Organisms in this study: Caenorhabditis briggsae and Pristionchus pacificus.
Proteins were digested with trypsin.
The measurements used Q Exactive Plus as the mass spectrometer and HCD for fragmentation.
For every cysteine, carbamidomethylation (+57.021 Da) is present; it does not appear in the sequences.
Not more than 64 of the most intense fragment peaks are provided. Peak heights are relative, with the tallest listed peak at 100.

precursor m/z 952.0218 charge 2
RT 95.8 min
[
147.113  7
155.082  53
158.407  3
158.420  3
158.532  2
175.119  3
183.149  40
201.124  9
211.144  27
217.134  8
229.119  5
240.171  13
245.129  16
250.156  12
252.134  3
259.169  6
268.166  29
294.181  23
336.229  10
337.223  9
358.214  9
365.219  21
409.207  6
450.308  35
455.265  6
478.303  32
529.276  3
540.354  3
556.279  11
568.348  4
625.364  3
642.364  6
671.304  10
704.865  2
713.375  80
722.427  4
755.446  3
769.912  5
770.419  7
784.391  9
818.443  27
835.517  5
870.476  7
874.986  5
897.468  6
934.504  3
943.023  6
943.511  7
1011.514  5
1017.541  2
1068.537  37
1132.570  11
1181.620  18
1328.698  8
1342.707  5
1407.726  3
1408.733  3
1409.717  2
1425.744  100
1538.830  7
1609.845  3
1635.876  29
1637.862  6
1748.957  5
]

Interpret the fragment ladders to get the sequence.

A neutral mass of 1902.029 Da follows from the precursor at m/z 952.0218 with charge 2+.

For the y series, read from the C-terminus and start from water plus a proton (19.018):
y1 147.113: +128.095 = K
y2 294.181: +147.068 = F
y3 409.207: +115.026 = D
y4 556.279: +147.072 = F
y5 671.304: +115.025 = D
y6 784.391: +113.087 = L/I
y7 897.468: +113.077 = L/I
y8 1011.514: +114.046 = N
y9 1068.537: +57.023 = G
y10 1181.620: +113.083 = L/I
y11 1328.698: +147.078 = F
y12 1425.744: +97.046 = P
y13 1538.830: +113.086 = L/I
y14 1635.876: +97.046 = P
y15 1748.957: +113.081 = L/I
Difference between MH+ and the last y ion: 154.08 = a gap (could be G + P, in either order)

The b series is read from the N-terminus and starts from a proton (1.007):
b2 155.082: +154.075 = a gap (could be G + P, in either order)
b3 268.166: +113.084 = L/I
b4 365.219: +97.053 = P
b5 478.303: +113.084 = L/I
b7 722.427: +244.124 = a gap (could be F + P, or L/I + M, in either order)

These singly charged ions give only part of the sequence: [gap 154.075]LPLPFLGNLLDFDFK. L = Leu or Ile.

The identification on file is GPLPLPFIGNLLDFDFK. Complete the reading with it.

154.075 Da is GP, whose residues add up to 154.074.
The peptide's calculated mass is 1902.029 Da.

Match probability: 99%
Assigned peaks:
- 1425.74: y12
- 713.38: y12++
- 155.08: b2
- 183.15: internal-PL-CO
- 1068.54: y9
- 450.31: a5
- 478.30: b5
- 268.17: b3
- 1635.88: y14
- 211.14: internal-PL
- 818.44: y14++
- 294.18: y2
- 365.22: b4
- 1181.62: y10
- 245.13: internal-PF
- 240.17: a3
- 250.16: b3-H2O
- 556.28: y4
- 671.30: y5
- 784.39: y6
- 337.22: a4
- 358.21: internal-LPF
- 201.12: internal-LD-CO
- 1328.70: y11
- 217.13: internal-PF-CO
- 943.51: prec-NH3++
- 147.11: y1
- 1538.83: y13
- 770.42: y13++ 13C
- 943.02: prec-H2O++
- 455.27: internal-PLPF
- 642.36: internal-PFIGNL
- 897.47: y7
- 409.21: y3
- 874.99: y15++
- 229.12: internal-LD
- 769.91: y13++
- 1748.96: y15
- 1011.51: y8
- 568.35: internal-PLPFI
- 722.43: b7
- 1408.73: y12-H2O 13C
- 529.28: internal-PFIGN
- 1407.73: y12-H2O
- 704.87: y12-NH3++